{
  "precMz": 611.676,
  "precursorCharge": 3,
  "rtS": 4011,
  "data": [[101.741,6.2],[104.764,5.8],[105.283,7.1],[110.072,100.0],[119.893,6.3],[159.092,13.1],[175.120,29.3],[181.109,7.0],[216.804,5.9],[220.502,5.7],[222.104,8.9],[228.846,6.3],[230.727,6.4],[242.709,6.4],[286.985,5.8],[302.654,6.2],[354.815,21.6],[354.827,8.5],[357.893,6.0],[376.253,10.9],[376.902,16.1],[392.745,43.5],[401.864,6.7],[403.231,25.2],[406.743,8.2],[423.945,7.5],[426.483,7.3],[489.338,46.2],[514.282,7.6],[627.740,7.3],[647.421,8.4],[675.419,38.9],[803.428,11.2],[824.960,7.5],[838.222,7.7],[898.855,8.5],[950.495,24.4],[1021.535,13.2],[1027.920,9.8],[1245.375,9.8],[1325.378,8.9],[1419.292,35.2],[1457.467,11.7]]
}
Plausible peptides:
- [+304.2071]-AIWHAFTALDLDR - secure, 99%
Modified residues: a TMTpro tag on the N-terminus
Elemental formula: C79[13C]7H130N20[15N]2O22
Explained intensity: 51%
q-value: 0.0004
Protein match: Switch-associated protein 70 (Swap70, Q6A028)
Residues: 11-23
Organism: Mus musculus
Measured neutral mass: 1832.006 Da
Peak identities: 175.120 (y1) | 403.231 (y3) | 803.428 (y7) | 950.495 (y8) | 1021.535 (y9) | 376.253 (b1) | 489.338 (b2) | 675.419 (b3) | 406.743 (b4 2+) | 647.421 (a3) | 110.072 (imm(H)) | 159.092 (imm(W))

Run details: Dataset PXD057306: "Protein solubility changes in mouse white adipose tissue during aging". The specimen is from Mus musculus. Conditions of this sample: run type: fraction series; material: white adipose tissue; fraction: basic pH reverse phase fraction 12. The proteins underwent trypsin digestion. Mass spectrometer: Q Exactive HF. Fragmentation method: HCD.